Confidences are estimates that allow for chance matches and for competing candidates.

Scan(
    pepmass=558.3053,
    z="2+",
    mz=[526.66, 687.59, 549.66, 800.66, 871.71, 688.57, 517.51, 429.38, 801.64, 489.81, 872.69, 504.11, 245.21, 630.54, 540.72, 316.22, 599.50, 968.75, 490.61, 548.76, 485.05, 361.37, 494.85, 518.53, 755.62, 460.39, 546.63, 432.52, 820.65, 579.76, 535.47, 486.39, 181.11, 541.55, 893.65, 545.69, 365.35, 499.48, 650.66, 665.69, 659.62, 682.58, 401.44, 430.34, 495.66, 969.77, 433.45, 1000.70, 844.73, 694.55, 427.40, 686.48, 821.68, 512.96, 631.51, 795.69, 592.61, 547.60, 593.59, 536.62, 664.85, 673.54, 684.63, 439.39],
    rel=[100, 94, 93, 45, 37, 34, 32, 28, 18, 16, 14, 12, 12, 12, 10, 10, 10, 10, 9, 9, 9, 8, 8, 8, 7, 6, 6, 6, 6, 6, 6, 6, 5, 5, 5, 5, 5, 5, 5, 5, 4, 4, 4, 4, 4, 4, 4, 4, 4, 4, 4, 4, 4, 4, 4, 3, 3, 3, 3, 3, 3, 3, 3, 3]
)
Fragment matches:
361.37: y2 +WR
460.39: y3 +V
517.51: y4 +G
630.54: y5 +L
687.59: y6 +G
800.66: y7 +L
871.71: y8 +A
968.75: y9 +P
485.05: y9²⁺
245.21: b2 +M(ox)P
316.22: b3 +A
429.38: b4 +L
486.39: b5 +G
599.50: b6 +L
755.62: b8 +GV
499.48: y4-H2O
549.66: parent-H2O²⁺
430.34: b4 M+1
518.53: y4 M+1
631.51: y5 M+1
688.57: y6 M+1
801.64: y7 M+1
872.69: y8 M+1
969.77: y9 M+1
Leading candidate: M(ox)PALGLGVWR - very strong
Chemical formula: C51H82N14O12S; Precursor error: +0.3 ppm; Observed mass: 1114.596 Da; Stretches of unproven order: W9-R10

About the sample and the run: Species of origin: Selaginella moellendorffii. Conditions of this sample: run type: fraction series; material: green tissue; extract: native protein extract, size exclusion chromatography; fraction: SEC fraction 26. Proteins were digested with trypsin. Measured on Orbitrap Fusion Lumos. Expect fragment mass errors of up to 0.5 m/z.